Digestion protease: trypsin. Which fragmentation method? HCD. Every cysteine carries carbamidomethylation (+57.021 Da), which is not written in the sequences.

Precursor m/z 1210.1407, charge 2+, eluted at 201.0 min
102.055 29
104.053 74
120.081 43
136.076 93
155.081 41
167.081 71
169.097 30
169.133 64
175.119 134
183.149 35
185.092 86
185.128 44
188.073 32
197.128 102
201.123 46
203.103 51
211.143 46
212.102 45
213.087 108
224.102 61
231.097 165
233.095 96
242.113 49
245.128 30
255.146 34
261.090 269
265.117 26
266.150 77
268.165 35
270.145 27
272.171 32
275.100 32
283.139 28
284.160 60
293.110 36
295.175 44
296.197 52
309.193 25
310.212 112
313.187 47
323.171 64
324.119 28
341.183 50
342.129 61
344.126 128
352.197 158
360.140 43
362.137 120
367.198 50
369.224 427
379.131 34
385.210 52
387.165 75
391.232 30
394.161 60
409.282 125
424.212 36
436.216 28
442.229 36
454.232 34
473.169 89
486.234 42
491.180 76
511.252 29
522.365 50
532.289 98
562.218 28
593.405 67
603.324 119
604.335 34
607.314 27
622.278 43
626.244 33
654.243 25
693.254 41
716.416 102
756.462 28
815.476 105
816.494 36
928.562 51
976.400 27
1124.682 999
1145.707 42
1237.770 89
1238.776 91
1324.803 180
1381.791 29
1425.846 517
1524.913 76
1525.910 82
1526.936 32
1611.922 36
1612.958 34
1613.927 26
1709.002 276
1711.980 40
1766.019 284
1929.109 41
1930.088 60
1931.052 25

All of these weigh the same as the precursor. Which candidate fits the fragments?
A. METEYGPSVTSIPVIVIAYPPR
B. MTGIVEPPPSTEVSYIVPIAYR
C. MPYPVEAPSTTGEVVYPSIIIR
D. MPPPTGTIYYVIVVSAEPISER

A = METEYGPSVTSIPVIVIAYPPR.

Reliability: 99%
Fragment ions: y10 (1124.68); y13 (1425.85); y3 (369.22); y17 (1766.02); y16 (1709.00); b2 (261.09); y12 (1324.80); internal-ET (231.10); y3-NH3 (352.20); y1 (175.12); b3-H2O (344.13); internal-PVIV (409.28); b3 (362.14); y5 (603.32); internal-IPV (310.21); internal-ET-H2O (213.09); y7 (815.48); internal-PV (197.13); y4 (532.29); a2 (233.10); immonium Y (136.08); y11 isotope (1238.78); y11 (1237.77); b4-H2O (473.17); internal-PS (185.09); y14 isotope (1525.91); internal-PSV-H2O (266.15); y14 (1524.91); b4 (491.18); immonium M (104.05); internal-PS-H2O (167.08); internal-PVIVIA (593.41); internal-PV-CO (169.13); internal-GPS-H2O (224.10); internal-ETE-H2O (342.13); internal-TEY (394.16); internal-PSV (284.16); internal-PSVT (385.21); y8 (928.56); internal-ET-CO (203.10); internal-GPSV (341.18); internal-PVIVI (522.37); internal-GPS (242.11); internal-IP (211.14); internal-VT (201.12); internal-IA (185.13); internal-ETE (360.14); internal-GP (155.08); b6-H2O (693.25); internal-EY (293.11); internal-IP-CO (183.15); y2-NH3 (255.15); a5 (626.24); internal-EY-H2O (275.10); y2 (272.17); immonium E (102.06); b9-H2O (976.40); internal-EY-CO (265.12); b5 (654.24)